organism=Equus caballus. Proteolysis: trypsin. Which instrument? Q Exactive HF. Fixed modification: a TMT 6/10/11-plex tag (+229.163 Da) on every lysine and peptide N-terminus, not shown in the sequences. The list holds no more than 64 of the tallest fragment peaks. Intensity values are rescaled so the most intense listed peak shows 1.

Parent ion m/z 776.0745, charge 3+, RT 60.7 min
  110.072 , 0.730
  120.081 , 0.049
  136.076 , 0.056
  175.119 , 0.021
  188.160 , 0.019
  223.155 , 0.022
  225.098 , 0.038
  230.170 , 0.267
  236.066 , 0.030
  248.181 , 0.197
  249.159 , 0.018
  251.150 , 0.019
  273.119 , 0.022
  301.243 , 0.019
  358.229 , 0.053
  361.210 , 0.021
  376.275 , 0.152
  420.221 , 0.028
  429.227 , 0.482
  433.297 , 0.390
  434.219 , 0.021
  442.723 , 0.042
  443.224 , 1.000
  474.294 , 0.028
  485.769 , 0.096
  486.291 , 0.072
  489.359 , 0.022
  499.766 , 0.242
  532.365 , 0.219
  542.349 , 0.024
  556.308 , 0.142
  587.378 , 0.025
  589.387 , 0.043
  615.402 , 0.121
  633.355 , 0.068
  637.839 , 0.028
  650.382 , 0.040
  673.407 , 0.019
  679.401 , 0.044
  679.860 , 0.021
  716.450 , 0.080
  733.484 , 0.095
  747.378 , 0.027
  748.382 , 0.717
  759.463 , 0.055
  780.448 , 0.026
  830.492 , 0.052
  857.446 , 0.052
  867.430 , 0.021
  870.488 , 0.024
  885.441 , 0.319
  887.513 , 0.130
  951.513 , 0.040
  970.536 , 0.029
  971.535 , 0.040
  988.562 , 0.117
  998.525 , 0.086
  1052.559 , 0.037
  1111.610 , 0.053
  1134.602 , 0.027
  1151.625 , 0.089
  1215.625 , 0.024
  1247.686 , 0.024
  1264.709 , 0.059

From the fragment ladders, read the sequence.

The neutral mass is 2325.202 Da for the 3+ precursor at m/z 776.0745.

The y ions, taken from the C-terminus, build up from water plus a proton (19.018):
y1 376.275: +357.257 = K(+229.16)
y2 433.297: +57.022 = G
y3 532.365: +99.068 = V
y4 679.401: +147.036 = M(+15.99)
y5 780.448: +101.047 = T
y7 951.513: +171.065 = a gap that fits G + N (order open)
y8 1052.559: +101.046 = T
y9 1215.625: +163.066 = Y
Intact peptide (MH+) less the final y ion: 1110.58 = a gap of unknown composition

b series, N-terminal residue first, counted from a proton (1.007):
b1 358.229: +357.222 = Q with the terminal +229.16
b2 486.291: +128.062 = Q
b3 633.355: +147.064 = F
b4 748.382: +115.027 = D
b5 885.441: +137.059 = H
b6 998.525: +113.084 = L/I
b7 1111.610: +113.085 = L/I

From these steps alone: QQFDHLLYT(171.065 Da)TM(+15.99)VGK. Each L may be isoleucine.

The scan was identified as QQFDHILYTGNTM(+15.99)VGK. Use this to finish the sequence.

171.065 = GN (calculated 171.064)
Whole peptide: calculated 2325.219 Da, measured 2325.202.

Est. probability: 99%
Fragment annotation: 443.224 (b5^2), 110.072 (immonium H), 748.382 (b4), 433.297 (y2), 885.441 (b5), 230.170 (cleaved tag), 499.766 (b6^2), 532.365 (y3), 376.275 (y1), 556.308 (b7^2), 887.513 (y7-CH4SO), 615.402 (y4-CH4SO), 988.562 (y8-CH4SO), 1151.625 (y9-CH4SO), 998.525 (b6), 716.450 (y5-CH4SO), 486.291 (b2), 633.355 (b3), 1264.709 (y10-CH4SO), 136.076 (immonium Y), 358.229 (b1), 1111.610 (b7), 857.446 (a5), 830.492 (y6-CH4SO), 120.081 (immonium F), 679.401 (y4), 951.513 (y7), 1052.559 (y8), 970.536 (a6), 637.839 (b8^2), 780.448 (y5), 1215.625 (y9), 223.155 (int(HI-CO)), 273.119 (int(TGN)), 434.219 (b5-H2O^2), 867.430 (b5-H2O), 251.150 (int(HI))